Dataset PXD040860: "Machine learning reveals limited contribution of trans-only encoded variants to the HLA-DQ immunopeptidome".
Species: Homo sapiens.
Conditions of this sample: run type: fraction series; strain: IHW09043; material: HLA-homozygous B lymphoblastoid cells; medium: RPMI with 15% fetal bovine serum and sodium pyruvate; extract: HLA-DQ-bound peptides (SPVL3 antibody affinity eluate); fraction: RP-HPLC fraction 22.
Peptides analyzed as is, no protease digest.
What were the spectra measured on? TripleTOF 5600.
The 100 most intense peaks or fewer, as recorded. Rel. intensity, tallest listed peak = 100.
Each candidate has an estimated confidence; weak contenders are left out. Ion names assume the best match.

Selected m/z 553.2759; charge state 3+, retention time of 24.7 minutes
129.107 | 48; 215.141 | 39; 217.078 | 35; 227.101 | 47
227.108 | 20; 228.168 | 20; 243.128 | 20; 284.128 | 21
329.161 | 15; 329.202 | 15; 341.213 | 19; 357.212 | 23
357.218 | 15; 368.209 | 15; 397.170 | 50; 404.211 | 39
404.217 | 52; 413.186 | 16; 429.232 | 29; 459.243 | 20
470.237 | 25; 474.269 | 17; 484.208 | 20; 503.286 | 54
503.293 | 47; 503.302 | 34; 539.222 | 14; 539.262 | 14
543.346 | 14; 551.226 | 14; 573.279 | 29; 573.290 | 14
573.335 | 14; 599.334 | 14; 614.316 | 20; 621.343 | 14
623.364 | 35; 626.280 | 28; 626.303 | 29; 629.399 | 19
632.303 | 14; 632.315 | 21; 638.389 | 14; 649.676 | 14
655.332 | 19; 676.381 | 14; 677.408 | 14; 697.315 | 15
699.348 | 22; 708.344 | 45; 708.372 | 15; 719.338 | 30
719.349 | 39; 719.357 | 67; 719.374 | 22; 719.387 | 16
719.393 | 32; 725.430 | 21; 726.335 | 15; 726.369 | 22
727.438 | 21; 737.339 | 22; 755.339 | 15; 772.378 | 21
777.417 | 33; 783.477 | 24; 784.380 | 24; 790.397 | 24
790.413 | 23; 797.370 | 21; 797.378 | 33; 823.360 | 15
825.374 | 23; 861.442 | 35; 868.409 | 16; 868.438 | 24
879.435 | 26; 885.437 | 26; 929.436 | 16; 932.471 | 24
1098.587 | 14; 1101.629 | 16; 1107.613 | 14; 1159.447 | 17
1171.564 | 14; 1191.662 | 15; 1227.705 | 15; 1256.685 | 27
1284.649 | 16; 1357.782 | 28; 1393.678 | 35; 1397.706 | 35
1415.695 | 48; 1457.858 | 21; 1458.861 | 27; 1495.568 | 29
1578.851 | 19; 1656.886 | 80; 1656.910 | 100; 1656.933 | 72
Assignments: 404.211 = y3 +KEQ, 503.286 = y4 +V, 632.315 = y5 +E, 719.357 = y6 +S, 790.397 = y7 +A, 861.442 = y8 +A, 932.471 = y9 +A, 1415.695 = y13, 708.344 = y13++, 726.335 = b6, 797.378 = b7 +A, 868.409 = b8 +A, 614.316 = y5-H2O, 772.378 = y7-H2O, 1171.564 = y11-H2O, 699.348 = y13-H2O++, 215.141 = a2, 329.161 = WAA internal, 357.212 = EVK internal
Best hit: LEPEWAAAASEVKEQ (very high, 99%)
PTMs: none; Monoisotopic mass: 1656.7995 Da; Precursor error: +3.8 ppm; Intensity explained: 22%; Backbone bonds with an ion: 8 of 14; Species: Homo sapiens; Observed mass: 1656.806 Da